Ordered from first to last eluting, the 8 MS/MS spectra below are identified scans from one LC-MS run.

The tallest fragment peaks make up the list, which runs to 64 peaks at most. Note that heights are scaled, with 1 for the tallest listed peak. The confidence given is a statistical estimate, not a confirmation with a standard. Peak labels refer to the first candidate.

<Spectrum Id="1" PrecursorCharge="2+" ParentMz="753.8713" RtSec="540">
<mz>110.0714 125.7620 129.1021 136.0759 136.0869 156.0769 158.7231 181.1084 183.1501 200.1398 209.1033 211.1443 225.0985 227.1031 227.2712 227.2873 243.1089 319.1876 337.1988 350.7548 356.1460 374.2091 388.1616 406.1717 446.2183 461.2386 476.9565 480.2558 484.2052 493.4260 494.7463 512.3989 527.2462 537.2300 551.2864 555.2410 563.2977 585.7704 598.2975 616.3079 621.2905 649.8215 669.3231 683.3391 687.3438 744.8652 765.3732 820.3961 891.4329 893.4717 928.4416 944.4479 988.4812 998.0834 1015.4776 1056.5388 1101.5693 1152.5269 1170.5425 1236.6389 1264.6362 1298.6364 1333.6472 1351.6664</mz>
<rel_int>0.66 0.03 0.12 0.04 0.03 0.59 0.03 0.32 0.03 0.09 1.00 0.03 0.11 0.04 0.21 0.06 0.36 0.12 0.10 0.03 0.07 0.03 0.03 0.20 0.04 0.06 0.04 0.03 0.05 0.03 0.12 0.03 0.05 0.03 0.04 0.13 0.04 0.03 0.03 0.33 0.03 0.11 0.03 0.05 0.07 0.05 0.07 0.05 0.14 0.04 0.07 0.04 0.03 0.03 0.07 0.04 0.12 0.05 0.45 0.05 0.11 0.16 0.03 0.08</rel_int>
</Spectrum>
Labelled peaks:
  156.0769 y1 +H
  243.1089 y2 +S
  406.1717 y3 +Y
  616.3079 y5 +PI
  687.3438 y6 +A
  944.4479 y8 +EQ
  1170.5425 y10 +PE
  585.7704 y10 2+
  1298.6364 y11 +K
  649.8215 y11 2+
  209.1033 b2 +HA
  337.1988 b3 +K
  563.2977 b5 +PE
  820.3961 b7 +EQ
  891.4329 b8 +A
  446.2183 b8 2+
  988.4812 b9 +P
  494.7463 b9 2+
  1101.5693 b10 +I
  551.2864 b10 2+
  1264.6362 b11 +Y
  1351.6664 b12 +S
  225.0985 y2-H2O
  388.1616 y3-H2O
  598.2975 y5-H2O
  1152.5269 y10-H2O
  319.1876 b3-H2O
  1333.6472 b12-H2O
  181.1084 a2
  1236.6389 a11
  744.8652 parent-H2O 2+
  183.1501 internal PI-CO
  200.1398 internal AK
  211.1443 internal PI
  227.1031 internal PE
  356.1460 internal PEE
  374.2091 internal PIY
  461.2386 internal PIYS
  484.2052 internal PEEQ
  555.2410 internal PEEQA
  110.0714 imm H
  136.0759 imm Y
Candidate: HAKPEEQAPIYSH, confident, 99%
Error: +1.2 ppm; Intensity explained: 84%; Measured neutral mass: 1505.728 Da

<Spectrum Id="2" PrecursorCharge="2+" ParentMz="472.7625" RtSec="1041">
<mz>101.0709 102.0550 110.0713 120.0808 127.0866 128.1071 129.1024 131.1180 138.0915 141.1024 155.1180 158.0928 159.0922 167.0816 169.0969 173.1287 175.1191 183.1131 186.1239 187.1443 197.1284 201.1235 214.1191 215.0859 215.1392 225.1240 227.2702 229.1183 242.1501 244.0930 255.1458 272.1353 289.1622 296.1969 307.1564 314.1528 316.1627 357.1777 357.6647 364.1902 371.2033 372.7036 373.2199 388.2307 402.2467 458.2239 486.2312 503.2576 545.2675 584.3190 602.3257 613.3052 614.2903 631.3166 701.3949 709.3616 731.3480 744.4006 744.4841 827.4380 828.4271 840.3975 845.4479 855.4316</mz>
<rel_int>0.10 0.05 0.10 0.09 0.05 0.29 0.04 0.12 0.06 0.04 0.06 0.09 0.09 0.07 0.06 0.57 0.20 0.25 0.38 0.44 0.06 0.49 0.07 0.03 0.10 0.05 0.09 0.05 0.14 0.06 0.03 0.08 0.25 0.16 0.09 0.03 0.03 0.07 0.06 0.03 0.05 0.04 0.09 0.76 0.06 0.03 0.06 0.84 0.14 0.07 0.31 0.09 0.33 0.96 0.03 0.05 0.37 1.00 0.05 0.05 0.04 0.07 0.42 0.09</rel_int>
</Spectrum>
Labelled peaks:
  175.1191 y1 +R
  289.1622 y3 +GG
  388.2307 y4 +V
  503.2576 y5 +D
  631.3166 y6 +Q
  316.1627 y6 2+
  744.4006 y7 +L
  372.7036 y7 2+
  845.4479 y8 +T
  201.1235 b2 +VT
  158.0928 y1-NH3
  272.1353 y3-NH3
  371.2033 y4-NH3
  486.2312 y5-NH3
  613.3052 y6-H2O
  614.2903 y6-NH3
  307.1564 y6-H2O 2+
  364.1902 y7-NH3 2+
  827.4380 y8-H2O
  828.4271 y8-NH3
  183.1131 b2-H2O
  296.1969 b3-H2O
  173.1287 a2
  187.1443 internal TL-CO
  197.1284 internal TL-H2O
  214.1191 internal VGG
  215.1392 internal TL
  242.1501 internal LQ
  244.0930 internal QD
  357.1777 internal LQD
  458.2239 internal TLQD
  101.0709 imm Q
Candidate: VTLQDVGGR, confident, 99%
Error: +1.9 ppm; Intensity explained: 72%; Measured neutral mass: 943.510 Da

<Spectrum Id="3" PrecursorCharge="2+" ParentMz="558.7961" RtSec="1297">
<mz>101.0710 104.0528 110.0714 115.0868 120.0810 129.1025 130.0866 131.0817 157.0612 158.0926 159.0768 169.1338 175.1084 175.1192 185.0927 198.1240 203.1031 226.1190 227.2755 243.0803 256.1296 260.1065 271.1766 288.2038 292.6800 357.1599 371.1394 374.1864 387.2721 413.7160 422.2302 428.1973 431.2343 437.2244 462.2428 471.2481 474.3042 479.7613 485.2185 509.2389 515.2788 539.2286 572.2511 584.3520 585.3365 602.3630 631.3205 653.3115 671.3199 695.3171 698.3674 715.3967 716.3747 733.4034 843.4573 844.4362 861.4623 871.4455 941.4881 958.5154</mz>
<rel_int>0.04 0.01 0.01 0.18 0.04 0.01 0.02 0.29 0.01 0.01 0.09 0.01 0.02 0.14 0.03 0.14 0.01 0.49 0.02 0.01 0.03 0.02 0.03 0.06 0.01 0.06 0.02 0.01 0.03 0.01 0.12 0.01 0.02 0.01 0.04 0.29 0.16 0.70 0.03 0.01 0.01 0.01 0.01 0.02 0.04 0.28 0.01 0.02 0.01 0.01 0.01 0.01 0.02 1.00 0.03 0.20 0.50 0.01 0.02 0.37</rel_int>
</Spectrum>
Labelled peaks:
  175.1192 y1 +R
  288.2038 y2 +L
  387.2721 y3 +V
  474.3042 y4 +S
  602.3630 y5 +Q
  733.4034 y6 +M
  861.4623 y7 +Q
  431.2343 y7 2+
  958.5154 y8 +P
  479.7613 y8 2+
  515.2788 y9 2+ +A
  159.0768 b2 +SA
  256.1296 b3 +P
  158.0926 y1-NH3
  271.1766 y2-NH3
  584.3520 y5-H2O
  585.3365 y5-NH3
  292.6800 y5-H2O 2+
  715.3967 y6-H2O
  716.3747 y6-NH3
  843.4573 y7-H2O
  844.4362 y7-NH3
  422.2302 y7-H2O 2+
  941.4881 y8-NH3
  471.2481 y8-NH3 2+
  131.0817 a2
  198.1240 internal PQ-CO
  226.1190 internal PQ
  260.1065 internal QM
  357.1599 internal PQM
  428.1973 internal APQM
  485.2185 internal PQMQ
  572.2511 internal PQMQS
  671.3199 internal PQMQSV
  101.0710 imm Q
  104.0528 imm M
Candidate: SAPQMQSVLR, confident, 99%
Error: +1.7 ppm; Intensity explained: 91%; Measured neutral mass: 1115.578 Da

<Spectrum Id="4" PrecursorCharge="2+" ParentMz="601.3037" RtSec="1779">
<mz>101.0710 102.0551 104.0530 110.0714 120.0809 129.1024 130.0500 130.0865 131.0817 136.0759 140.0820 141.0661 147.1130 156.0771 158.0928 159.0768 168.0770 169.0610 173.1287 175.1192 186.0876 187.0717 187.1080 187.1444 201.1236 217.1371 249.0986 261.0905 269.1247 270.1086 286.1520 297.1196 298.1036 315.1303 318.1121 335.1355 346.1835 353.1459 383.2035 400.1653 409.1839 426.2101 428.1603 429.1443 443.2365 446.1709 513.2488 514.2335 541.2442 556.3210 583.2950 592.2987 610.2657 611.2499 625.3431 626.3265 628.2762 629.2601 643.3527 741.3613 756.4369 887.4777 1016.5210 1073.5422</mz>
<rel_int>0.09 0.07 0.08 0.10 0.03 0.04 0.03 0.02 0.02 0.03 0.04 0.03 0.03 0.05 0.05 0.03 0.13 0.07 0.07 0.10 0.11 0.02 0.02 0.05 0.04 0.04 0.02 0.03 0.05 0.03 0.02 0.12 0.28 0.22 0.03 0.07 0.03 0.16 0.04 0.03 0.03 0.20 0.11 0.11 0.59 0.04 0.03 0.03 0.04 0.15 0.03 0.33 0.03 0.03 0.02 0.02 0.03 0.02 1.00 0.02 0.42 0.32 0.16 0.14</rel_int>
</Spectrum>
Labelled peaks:
  175.1192 y1 +R
  346.1835 y3 +GN
  443.2365 y4 +P
  556.3210 y5 +L
  643.3527 y6 +S
  756.4369 y7 +I
  887.4777 y8 +M
  1016.5210 y9 +E
  1073.5422 y10 +G
  186.0876 b2 +QG
  315.1303 b3 +E
  446.1709 b4 +M
  426.2101 y4-NH3
  625.3431 y6-H2O
  626.3265 y6-NH3
  168.0770 b2-H2O
  169.0610 b2-NH3
  297.1196 b3-H2O
  298.1036 b3-NH3
  428.1603 b4-H2O
  429.1443 b4-NH3
  541.2442 b5-H2O
  628.2762 b6-H2O
  629.2601 b6-NH3
  741.3613 b7-H2O
  101.0710 a1
  158.0928 a2
  592.2987 parent-H2O 2+
  159.0768 internal GE-CO
  173.1287 internal IS-CO
  187.0717 internal GE
  201.1236 internal IS
  261.0905 internal EM
  269.1247 internal PGN
  318.1121 internal GEM
  102.0551 imm E
  104.0530 imm M
Candidate: QGEMISLPGNR, confident, 99%
Error: +0.6 ppm; Intensity explained: 83%; Measured neutral mass: 1200.593 Da

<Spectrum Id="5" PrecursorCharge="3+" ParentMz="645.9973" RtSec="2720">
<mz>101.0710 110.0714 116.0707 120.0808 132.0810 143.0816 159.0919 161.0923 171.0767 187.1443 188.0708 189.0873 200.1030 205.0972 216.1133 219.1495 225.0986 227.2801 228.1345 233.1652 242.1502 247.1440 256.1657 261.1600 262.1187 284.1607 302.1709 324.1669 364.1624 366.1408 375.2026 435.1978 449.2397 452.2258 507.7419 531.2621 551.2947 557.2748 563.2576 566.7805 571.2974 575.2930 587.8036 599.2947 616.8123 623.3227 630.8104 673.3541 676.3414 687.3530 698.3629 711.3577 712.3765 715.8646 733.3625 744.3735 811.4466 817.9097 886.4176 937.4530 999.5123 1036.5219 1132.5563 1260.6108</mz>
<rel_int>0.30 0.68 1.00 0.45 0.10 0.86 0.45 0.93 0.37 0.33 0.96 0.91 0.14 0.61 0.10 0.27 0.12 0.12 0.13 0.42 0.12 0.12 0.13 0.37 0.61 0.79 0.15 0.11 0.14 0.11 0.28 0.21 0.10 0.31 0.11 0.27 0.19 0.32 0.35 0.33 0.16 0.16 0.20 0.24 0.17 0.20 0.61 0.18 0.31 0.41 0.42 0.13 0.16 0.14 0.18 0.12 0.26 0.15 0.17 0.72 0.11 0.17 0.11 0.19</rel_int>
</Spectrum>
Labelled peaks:
  205.0972 y1 +W
  262.1187 y2 +G
  375.2026 y3 +L
  711.3577 y6 +HAQ
  937.4530 y8 +PE
  1036.5219 y9 +V
  1260.6108 y11 +SH
  630.8104 y11 2+
  744.3735 y13 2+ +VQ
  817.9097 y14 2+ +F
  189.0873 b2 +ST
  302.1709 b3 +I
  449.2397 b4 +F
  557.2748 y5-NH3
  171.0767 b2-H2O
  284.1607 b3-H2O
  161.0923 a2
  200.1030 internal AQ
  219.1495 internal FV-CO
  225.0986 internal SH
  228.1345 internal VQ
  233.1652 internal IF-CO
  242.1502 internal QL
  247.1440 internal FV
  261.1600 internal IF
  324.1669 internal SHV
  364.1624 internal PEH
  435.1978 internal PEHA
  452.2258 internal VQSH
  563.2576 internal PEHAQ
  676.3414 internal PEHAQL
  101.0710 imm Q
  110.0714 imm H
  120.0808 imm F
  159.0919 imm W
Candidate: STIFVQSHVPEHAQLGW, confident, 99%
Error: +3.2 ppm; Intensity explained: 61%; Measured neutral mass: 1934.970 Da

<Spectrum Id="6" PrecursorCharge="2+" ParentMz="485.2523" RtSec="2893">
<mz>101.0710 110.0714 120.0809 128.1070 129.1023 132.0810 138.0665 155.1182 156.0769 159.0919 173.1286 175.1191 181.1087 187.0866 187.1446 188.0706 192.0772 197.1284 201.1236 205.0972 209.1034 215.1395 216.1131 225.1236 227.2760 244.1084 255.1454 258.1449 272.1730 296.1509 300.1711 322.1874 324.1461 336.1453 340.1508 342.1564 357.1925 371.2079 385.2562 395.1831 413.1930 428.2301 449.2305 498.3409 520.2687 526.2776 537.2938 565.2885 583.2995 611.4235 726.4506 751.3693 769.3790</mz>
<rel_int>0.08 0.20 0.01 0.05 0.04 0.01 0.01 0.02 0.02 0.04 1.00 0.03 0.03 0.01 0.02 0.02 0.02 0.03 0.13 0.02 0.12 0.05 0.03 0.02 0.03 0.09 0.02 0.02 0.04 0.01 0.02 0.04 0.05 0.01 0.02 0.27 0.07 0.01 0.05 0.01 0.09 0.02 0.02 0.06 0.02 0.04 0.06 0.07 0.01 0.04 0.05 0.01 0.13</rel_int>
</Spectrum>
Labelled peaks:
  205.0972 y1 +W
  342.1564 y2 +H
  413.1930 y3 +A
  526.2776 y4 +I
  769.3790 y6 +GW
  201.1236 b2 +TV
  258.1449 b3 +G
  187.0866 y1-H2O
  324.1461 y2-H2O
  395.1831 y3-H2O
  173.1286 a2
  181.1087 internal AH-CO
  209.1034 internal AH
  216.1131 internal GW-CO
  244.1084 internal GW
  300.1711 internal WI
  322.1874 internal IAH
  357.1925 internal GWI
  371.2079 internal WIA
  428.2301 internal GWIA
  110.0714 imm H
  159.0919 imm W
Candidate: TVGWIAHW, confident, 99%
Error: +3.3 ppm; Intensity explained: 71%; Measured neutral mass: 968.490 Da

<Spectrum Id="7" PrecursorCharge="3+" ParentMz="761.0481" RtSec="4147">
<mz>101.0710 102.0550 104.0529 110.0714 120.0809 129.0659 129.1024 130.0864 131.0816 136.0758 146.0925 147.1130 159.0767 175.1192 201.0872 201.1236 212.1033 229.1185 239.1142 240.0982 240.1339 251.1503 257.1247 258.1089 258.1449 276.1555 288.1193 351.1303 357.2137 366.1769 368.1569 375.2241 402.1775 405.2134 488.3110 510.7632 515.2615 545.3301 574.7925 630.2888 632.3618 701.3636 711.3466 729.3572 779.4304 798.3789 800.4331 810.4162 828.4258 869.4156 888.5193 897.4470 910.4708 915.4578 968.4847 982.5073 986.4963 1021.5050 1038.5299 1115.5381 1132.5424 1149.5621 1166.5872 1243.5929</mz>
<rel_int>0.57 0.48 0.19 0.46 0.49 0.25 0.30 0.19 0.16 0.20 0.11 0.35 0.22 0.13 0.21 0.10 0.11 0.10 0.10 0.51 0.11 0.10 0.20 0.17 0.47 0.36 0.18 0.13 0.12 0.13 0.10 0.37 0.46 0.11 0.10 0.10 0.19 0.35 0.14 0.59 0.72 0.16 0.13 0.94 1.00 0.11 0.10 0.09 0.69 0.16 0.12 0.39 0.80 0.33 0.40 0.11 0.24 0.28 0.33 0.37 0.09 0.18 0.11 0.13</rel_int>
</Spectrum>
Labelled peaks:
  147.1130 y1 +K
  276.1555 y2 +E
  375.2241 y3 +V
  488.3110 y4 +L
  545.3301 y5 +G
  632.3618 y6 +S
  779.4304 y7 +F
  910.4708 y8 +M
  1038.5299 y9 +Q
  1166.5872 y10 +Q
  402.1775 b3 +TYH
  515.2615 b4 +L
  630.2888 b5 +D
  729.3572 b6 +V
  828.4258 b7 +V
  915.4578 b8 +S
  986.4963 b9 +A
  1115.5381 b10 +E
  1243.5929 b11 +Q
  129.1024 y1-H2O
  130.0864 y1-NH3
  258.1449 y2-H2O
  357.2137 y3-H2O
  1021.5050 y9-NH3
  510.7632 y9-H2O 2+
  1149.5621 y10-NH3
  574.7925 y10-H2O 2+
  711.3466 b6-H2O
  810.4162 b7-H2O
  897.4470 b8-H2O
  968.4847 b9-H2O
  701.3636 a6
  800.4331 a7
  131.0816 internal SA-CO
  159.0767 internal SA
  201.0872 internal AE
  201.1236 internal LD-CO
  229.1185 internal LD
  240.0982 internal EQ-H2O
  251.1503 internal HL
  257.1247 internal QQ
  258.1089 internal EQ
  288.1193 internal SAE
  366.1769 internal HLD
  405.2134 internal FSGL
  101.0710 imm Q
  102.0550 imm E
  104.0529 imm M
  110.0714 imm H
  120.0809 imm F
  136.0758 imm Y
Candidate: TYHLDVVSAEQQMFSGLVEK, confident, 99%
Error: +5.6 ppm; Intensity explained: 91%; Measured neutral mass: 2280.122 Da

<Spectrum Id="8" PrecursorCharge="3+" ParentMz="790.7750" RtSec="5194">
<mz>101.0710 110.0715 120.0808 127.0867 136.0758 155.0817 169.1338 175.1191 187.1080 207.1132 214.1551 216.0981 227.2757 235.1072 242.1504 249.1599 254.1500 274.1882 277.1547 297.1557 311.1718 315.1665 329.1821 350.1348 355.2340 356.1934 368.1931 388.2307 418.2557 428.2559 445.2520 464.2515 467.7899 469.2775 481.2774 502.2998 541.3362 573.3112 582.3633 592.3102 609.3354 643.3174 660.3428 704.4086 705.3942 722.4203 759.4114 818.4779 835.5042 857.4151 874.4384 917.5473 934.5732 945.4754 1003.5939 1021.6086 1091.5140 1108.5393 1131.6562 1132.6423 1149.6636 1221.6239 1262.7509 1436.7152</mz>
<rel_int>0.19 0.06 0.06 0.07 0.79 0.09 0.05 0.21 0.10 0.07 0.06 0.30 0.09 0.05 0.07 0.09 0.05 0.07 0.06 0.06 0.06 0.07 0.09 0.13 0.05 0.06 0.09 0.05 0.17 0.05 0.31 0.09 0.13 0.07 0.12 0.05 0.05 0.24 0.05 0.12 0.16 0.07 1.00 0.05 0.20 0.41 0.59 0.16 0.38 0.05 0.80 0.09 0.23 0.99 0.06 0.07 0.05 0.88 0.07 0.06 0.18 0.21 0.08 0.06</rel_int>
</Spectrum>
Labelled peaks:
  175.1191 y1 +R
  274.1882 y2 +V
  388.2307 y3 +N
  445.2520 y4 +G
  573.3112 y5 +Q
  660.3428 y6 +S
  759.4114 y7 +V
  874.4384 y8 +D
  945.4754 y9 +A
  1108.5393 y10 +Y
  1221.6239 y11 +L
  1436.7152 y13 +SQ
  155.0817 b2 +GP
  254.1500 b3 +V
  368.1931 b4 +N
  481.2774 b5 +L
  609.3354 b6 +Q
  722.4203 b7 +I
  835.5042 b8 +I
  934.5732 b9 +V
  1021.6086 b10 +S
  1149.6636 b11 +Q
  1262.7509 b12 +L
  643.3174 y6-NH3
  857.4151 y8-NH3
  1091.5140 y10-NH3
  464.2515 b5-NH3
  592.3102 b6-NH3
  704.4086 b7-H2O
  705.3942 b7-NH3
  818.4779 b8-NH3
  917.5473 b9-NH3
  1003.5939 b10-H2O
  1131.6562 b11-H2O
  1132.6423 b11-NH3
  127.0867 a2
  187.1080 internal VS
  207.1132 internal YA-CO
  214.1551 internal LQ-CO
  216.0981 internal SQ
  235.1072 internal YA
  242.1504 internal LQ
  249.1599 internal LY-CO
  277.1547 internal LY
  297.1557 internal VSQ-H2O
  311.1718 internal PVN
  315.1665 internal VSQ
  329.1821 internal SQL
  350.1348 internal YAD
  355.2340 internal LQI
  356.1934 internal NLQ
  469.2775 internal NLQI
  101.0710 imm Q
  136.0758 imm Y
Candidate: GPVNLQIIVSQLYADVSQGNVR, probable, 90%
Error: +13.9 ppm; Intensity explained: 93%; Measured neutral mass: 2369.303 Da

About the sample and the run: Cleaved with trypsin. The fragments were produced by HCD.